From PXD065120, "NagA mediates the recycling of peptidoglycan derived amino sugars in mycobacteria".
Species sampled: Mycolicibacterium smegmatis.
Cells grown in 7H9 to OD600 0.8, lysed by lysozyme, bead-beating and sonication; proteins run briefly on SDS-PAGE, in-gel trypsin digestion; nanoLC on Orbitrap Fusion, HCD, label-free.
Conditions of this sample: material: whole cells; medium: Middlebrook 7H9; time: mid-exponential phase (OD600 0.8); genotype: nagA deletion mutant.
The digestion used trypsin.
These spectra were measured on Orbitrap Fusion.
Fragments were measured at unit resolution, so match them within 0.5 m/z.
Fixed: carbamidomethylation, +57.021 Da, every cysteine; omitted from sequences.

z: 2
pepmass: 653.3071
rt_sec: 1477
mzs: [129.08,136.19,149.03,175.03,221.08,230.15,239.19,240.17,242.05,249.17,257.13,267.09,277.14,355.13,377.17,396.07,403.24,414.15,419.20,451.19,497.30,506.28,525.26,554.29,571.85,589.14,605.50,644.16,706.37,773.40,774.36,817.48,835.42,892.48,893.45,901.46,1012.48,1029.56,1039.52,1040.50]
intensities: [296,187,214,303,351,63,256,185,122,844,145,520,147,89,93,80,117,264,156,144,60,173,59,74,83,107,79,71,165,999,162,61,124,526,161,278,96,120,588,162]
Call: EHFGETVETTR
P(correct): 0.99
Elemental formula: C55H84N16O21; Theoretical neutral mass: 1304.5997 Da; Precursor error: -0.0 ppm; Intensity explained: 52%; Bonds covered: 8 of 10; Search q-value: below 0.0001; Protein: L-erythrulose-1-phosphate isomerase (lerI, A0R756); Taxon: Mycolicibacterium smegmatis; Residues the ladder does not order: E1-H2
Peaks accounted for:
* 249.17 = b2-18
* 1039.52 = y9
* 892.48 = y8
* 267.09 = b2
* 175.03 = y1
* 414.15 = b3
* 239.19 = a2
* 506.28 = y4
* 706.37 = y6
* 1040.50 = y9 13C
* 893.45 = y8 13C
* 835.42 = y7
* 1012.48 = b9-18
* 377.17 = y3
* 396.07 = b3-18
* 605.50 = y5
* 644.16 = parent-18(2+)
* 817.48 = y7-18